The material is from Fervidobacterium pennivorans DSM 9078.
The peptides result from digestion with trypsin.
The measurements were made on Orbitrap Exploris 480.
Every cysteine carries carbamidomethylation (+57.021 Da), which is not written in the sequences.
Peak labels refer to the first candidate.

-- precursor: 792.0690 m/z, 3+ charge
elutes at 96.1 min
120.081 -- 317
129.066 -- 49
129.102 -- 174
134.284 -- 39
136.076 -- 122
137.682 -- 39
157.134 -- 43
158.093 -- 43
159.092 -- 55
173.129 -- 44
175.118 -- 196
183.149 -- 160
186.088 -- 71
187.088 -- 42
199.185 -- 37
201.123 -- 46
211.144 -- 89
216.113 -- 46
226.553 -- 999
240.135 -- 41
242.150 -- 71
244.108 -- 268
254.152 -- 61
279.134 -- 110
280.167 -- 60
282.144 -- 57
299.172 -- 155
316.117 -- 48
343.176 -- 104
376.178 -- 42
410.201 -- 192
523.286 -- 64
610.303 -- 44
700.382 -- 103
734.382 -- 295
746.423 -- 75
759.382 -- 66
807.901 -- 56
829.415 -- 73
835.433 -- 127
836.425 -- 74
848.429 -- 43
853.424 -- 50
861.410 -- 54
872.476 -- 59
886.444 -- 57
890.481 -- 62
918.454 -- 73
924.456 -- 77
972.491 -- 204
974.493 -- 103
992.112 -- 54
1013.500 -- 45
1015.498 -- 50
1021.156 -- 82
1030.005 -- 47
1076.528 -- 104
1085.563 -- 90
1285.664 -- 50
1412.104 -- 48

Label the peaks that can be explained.
120.081	imm F
734.382	y6
972.491	y8
175.118	y1
410.201	b4-NH3
299.172	b3
835.433	y7
974.493	y17^2
1085.563	y9
186.088	b2
759.382	y13^2
523.286	b5-NH3
282.144	b3-NH3
861.410	y15^2
1285.664	y11
1030.005	y18-NH3^2
158.093	a2

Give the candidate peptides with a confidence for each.
QGIQLLGM[Oxidation]MTEAIHTPFLSDR
P(correct): 85%
Other contenders: QGIQLLGMM[Oxidation]TEAIHTPFLSDR - 15%
The fragments leave the site open.

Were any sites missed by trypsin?
None present.